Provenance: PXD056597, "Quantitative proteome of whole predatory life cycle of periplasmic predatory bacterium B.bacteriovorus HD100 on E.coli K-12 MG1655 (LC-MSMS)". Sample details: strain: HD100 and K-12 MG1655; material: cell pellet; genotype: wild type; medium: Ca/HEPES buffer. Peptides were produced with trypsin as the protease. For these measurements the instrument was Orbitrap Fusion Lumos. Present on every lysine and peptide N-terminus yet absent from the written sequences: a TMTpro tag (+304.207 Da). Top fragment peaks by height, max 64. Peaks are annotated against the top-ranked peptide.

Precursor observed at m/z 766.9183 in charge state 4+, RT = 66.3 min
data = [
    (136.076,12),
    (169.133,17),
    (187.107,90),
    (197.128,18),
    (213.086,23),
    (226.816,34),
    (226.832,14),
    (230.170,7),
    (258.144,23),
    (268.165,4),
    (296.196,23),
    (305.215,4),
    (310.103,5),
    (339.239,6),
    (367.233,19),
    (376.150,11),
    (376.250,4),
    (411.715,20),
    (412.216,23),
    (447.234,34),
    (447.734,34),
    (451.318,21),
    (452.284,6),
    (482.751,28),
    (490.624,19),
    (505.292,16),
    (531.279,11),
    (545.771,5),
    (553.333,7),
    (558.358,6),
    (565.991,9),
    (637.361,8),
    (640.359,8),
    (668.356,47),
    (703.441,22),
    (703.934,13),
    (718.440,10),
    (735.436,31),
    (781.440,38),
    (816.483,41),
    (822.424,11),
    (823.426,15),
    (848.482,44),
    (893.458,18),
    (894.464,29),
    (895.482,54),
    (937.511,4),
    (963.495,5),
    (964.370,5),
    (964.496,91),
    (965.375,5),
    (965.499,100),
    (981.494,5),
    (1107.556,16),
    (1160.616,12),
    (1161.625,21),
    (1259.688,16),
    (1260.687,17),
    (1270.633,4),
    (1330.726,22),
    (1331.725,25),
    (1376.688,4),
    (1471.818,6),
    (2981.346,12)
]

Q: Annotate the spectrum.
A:
- y1, 451.318
- y7++, 735.436
- y7+++, 490.624
- y9++, 848.482
- y9+++, 565.991
- b1, 376.250
- b2, 505.292
- b3, 668.356
- b4, 781.440
- b5, 895.482
- b7, 1107.556
- b8, 1270.633
- y9-CH4SO++, 816.483
- a3, 640.359
- internal-PDY, 376.150
- internal-EKM(ox)N, 823.426
- immonium Y, 136.076
- intact tag, 305.215

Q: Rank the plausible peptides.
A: AEYINPDYVPEPEKM(ox)NVK (near certain)